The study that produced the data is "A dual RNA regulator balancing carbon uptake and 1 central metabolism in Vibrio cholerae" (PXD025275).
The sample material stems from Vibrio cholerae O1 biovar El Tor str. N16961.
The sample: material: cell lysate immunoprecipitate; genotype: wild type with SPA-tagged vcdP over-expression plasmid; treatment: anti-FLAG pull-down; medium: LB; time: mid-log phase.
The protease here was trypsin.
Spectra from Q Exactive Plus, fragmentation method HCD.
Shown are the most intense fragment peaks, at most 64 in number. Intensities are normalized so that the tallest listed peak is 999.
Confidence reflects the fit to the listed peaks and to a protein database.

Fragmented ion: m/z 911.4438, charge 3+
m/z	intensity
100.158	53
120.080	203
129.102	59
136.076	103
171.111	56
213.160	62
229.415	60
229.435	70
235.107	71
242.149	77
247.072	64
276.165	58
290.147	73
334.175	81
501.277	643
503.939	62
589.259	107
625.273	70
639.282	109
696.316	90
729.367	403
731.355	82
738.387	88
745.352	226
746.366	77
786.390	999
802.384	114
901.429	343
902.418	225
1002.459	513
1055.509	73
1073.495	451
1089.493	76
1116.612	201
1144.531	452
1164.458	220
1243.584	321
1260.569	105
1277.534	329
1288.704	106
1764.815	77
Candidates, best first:
* N(+0.98)MITGAAQM(+15.99)DGGILVVAATDGPMPQTR, 85%
Modified residues: deamidation on N1 and oxidation on M9
Backbone bonds with an ion: 11 of 26
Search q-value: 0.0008
From protein: Elongation factor Tu-B (tufB, Q9KUZ6)
Species: Vibrio cholerae
Measured neutral mass: 2731.310 Da
Residues whose order the peaks leave open: N1-M2, I3-A6, A7-G12, L14-V16, T19-D20, P22-M23, P24-Q25, T26-R27
Fragment assignments:
ion	m/z
y2	276.165
y4	501.277
y6	729.367
y7	786.390
y9	1002.459
y10	1073.495
y11	1144.531
b2	247.072
b6	589.259
b12	1164.458
b13	1277.534
internal-GI	171.111
internal-LV	213.160
internal-VAA	242.149